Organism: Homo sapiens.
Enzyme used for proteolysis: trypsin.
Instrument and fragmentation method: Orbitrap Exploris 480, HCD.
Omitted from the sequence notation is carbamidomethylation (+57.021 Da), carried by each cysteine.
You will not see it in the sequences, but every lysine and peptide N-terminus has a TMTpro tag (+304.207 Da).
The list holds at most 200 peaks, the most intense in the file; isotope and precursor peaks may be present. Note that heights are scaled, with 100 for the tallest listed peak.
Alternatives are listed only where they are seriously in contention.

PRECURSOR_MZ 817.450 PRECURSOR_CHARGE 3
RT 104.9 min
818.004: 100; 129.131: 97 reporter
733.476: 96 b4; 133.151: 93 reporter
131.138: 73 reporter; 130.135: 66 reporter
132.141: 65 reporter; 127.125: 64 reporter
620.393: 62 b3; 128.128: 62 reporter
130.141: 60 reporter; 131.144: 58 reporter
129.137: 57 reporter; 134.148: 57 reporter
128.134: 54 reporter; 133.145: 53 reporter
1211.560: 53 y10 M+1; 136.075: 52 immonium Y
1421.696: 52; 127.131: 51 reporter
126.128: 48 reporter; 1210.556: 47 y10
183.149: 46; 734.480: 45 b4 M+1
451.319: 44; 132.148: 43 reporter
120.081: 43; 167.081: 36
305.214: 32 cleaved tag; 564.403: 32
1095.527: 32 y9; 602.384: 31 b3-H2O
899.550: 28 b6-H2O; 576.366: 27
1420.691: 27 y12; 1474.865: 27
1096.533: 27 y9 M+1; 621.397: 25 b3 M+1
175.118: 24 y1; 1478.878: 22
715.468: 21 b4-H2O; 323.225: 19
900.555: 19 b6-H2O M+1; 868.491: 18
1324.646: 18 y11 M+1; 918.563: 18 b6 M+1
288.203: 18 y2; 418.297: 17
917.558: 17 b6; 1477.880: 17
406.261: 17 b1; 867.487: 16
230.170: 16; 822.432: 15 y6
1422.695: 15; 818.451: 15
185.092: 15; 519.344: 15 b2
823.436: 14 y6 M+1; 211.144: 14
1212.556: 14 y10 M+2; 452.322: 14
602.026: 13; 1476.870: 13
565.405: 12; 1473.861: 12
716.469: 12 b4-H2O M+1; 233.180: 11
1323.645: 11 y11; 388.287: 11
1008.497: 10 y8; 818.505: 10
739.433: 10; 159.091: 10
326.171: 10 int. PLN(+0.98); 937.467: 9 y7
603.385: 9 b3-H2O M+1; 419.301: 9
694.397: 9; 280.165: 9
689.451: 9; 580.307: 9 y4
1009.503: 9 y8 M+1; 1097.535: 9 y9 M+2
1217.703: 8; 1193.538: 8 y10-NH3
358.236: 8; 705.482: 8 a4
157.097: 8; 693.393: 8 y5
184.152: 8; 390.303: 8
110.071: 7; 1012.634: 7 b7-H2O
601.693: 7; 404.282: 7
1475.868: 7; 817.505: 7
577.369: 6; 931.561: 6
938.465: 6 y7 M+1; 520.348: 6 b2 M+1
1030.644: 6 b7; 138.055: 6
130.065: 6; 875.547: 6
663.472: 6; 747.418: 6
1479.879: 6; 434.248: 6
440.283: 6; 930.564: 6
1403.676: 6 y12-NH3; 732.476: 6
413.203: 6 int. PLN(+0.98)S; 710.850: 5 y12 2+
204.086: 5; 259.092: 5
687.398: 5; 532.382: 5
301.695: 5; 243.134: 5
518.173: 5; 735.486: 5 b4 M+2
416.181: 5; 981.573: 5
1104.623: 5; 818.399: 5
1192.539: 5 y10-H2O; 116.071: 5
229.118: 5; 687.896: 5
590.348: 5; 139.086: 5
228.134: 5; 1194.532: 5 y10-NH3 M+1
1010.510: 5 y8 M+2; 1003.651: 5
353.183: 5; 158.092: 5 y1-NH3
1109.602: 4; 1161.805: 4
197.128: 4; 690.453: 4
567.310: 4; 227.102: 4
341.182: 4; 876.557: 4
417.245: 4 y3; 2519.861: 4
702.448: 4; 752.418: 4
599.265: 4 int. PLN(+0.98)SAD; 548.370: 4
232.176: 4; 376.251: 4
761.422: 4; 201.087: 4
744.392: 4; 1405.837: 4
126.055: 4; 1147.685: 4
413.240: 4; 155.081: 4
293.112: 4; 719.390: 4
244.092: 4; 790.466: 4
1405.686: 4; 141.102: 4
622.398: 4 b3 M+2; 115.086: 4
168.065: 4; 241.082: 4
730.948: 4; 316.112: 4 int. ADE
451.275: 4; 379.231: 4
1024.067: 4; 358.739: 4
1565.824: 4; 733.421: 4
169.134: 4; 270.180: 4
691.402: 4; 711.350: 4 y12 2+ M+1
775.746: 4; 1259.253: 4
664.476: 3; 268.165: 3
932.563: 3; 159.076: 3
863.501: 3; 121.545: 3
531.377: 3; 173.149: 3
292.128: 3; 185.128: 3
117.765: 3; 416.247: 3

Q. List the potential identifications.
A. TLTLPSLPLN(+0.98)SADEIYELR
Probability correct: 0.99

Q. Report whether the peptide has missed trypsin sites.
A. Missed sites: 0.

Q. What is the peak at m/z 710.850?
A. The ion observed at m/z 710.850 is y12 2+. It represents the last 12 residues (PLNSADEIYELR), charge 2+.